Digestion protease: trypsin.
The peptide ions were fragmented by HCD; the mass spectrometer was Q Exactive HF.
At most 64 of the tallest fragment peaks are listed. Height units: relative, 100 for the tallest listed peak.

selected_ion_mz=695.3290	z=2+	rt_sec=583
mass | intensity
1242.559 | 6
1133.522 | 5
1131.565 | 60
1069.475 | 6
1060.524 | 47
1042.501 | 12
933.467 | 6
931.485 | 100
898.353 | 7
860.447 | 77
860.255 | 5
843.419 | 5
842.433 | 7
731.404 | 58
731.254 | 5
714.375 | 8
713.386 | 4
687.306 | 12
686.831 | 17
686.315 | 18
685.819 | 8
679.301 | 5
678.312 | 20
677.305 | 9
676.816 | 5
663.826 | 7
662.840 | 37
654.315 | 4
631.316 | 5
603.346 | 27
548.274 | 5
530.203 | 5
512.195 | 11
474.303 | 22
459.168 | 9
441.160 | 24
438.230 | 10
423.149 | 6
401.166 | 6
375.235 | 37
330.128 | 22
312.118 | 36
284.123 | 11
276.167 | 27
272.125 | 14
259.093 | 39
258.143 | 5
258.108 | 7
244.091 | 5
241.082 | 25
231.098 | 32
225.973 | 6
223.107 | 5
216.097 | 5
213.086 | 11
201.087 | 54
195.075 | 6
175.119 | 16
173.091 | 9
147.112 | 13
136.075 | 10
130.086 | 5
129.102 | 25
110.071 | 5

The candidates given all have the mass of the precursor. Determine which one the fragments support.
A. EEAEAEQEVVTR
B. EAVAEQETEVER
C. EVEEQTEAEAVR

Candidate A: EEAEAEQEVVTR.

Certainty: 0.99
Fragment assignments: 173.091 internal EA-CO, 175.119 y(1), 201.087 internal EA, 231.098 a(2), 241.082 b(2)-H2O, 258.108 internal EQ, 259.093 b(2), 272.125 internal AEA, 276.167 y(2), 312.118 b(3)-H2O, 330.128 b(3), 375.235 y(3), 401.166 internal EAEA, 441.160 b(4)-H2O, 459.168 b(4), 474.303 y(4), 512.195 b(5)-H2O, 603.346 y(5), 714.375 y(6)-NH3, 731.404 y(6), 842.433 y(7)-H2O, 843.419 y(7)-NH3, 860.447 y(7), 931.485 y(8), 1060.524 y(9), 1131.565 y(10)